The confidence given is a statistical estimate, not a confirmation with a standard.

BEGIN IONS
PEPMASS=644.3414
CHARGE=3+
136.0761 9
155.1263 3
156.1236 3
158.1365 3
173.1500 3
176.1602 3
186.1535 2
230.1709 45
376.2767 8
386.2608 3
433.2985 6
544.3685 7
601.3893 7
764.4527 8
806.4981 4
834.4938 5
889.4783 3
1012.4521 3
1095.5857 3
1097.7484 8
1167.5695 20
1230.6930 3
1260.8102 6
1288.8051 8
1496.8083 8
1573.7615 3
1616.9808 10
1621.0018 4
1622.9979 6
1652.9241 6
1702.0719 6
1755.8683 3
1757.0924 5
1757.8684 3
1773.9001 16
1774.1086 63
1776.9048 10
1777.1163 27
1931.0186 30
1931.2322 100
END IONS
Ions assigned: whole tag (230.1709) | parent+ (1931.0186) | b7+ (1167.5695) | imm Y (136.0761) | y5+ (764.4527) | y1+ (376.2767) | y3+ (544.3685) | y4+ (601.3893) | y10+ (1652.9241)
First choice: YDREMK[TMT6plex]DYGPAK[TMT6plex] (confidence 95%)
Modified residues: a TMT 6/10/11-plex tag on K6 and a TMT 6/10/11-plex tag on K12
Elemental formula: C80[13C]8H137N19[15N]2O25S
Precursor mass error: -0.0 ppm
Intensity explained: 29%
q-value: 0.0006
From protein: High mobility group protein B3 (HMGB3, O15347)

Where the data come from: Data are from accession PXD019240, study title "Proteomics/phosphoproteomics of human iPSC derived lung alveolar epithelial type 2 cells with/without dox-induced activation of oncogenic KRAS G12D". organism=Homo sapiens. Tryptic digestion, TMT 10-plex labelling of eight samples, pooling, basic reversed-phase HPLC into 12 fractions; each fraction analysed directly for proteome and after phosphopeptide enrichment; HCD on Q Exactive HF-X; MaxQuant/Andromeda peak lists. The proteins had been digested by trypsin. Spectrometer: Q Exactive HF-X. Fragment m/z values are singly charged equivalents where a charge could be assigned, and as recorded otherwise.